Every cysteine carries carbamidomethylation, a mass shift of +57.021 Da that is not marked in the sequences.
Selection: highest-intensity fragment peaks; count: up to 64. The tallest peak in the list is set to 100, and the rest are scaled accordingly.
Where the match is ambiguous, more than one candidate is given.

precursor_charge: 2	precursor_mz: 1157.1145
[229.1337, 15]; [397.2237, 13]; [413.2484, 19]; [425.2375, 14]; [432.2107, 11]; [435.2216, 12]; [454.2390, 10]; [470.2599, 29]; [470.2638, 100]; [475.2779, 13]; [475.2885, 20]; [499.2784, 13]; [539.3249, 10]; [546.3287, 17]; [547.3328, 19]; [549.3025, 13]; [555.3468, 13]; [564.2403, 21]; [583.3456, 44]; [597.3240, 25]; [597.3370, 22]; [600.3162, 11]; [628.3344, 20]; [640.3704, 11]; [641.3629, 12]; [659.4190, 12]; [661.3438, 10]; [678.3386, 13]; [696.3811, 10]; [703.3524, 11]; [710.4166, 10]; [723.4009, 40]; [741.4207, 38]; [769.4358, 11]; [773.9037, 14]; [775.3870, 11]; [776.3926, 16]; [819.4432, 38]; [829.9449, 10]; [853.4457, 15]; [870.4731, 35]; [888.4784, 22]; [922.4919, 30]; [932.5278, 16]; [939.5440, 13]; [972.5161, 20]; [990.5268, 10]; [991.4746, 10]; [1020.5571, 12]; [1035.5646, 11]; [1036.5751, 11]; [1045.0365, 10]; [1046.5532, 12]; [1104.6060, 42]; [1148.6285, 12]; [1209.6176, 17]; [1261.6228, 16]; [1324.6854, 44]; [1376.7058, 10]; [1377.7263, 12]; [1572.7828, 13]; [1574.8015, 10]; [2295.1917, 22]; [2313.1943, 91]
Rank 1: NILEIGTFTGYATLCLASGLAK
Confidence: 99%
Mods: only the fixed ones
Calculated monoisotopic mass: 2312.2086 Da
Error: +2.5 ppm
Explained intensity: 39%
Bonds covered: 13 of 21
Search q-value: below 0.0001
Measured neutral mass: 2312.214 Da
Order not fixed by the main ion series: N1-E4, A12-T13, S18-K22
Explained peaks:
y5 475.2885
y6 546.3287
y7 659.4190
y8 819.4432
y9 932.5278
y11 1104.6060
y13 1324.6854
y15 1572.7828
y18++ 922.4919
b4 470.2599
b5 583.3456
b6 640.3704
b7 741.4207
b8 888.4784
b10 1046.5532
b11 1209.6176
b7-H2O 723.4009
b8-H2O 870.4731
b9-NH3 972.5161

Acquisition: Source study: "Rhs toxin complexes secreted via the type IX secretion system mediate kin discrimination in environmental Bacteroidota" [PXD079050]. Material from Chryseobacterium nematophagum was analysed. Sample details: material: culture supernatant (secreted proteins); time: overnight culture; extract: TCA precipitation. Proteolysis was carried out with trypsin. The mass spectrometer used for acquisition was timsTOF HT.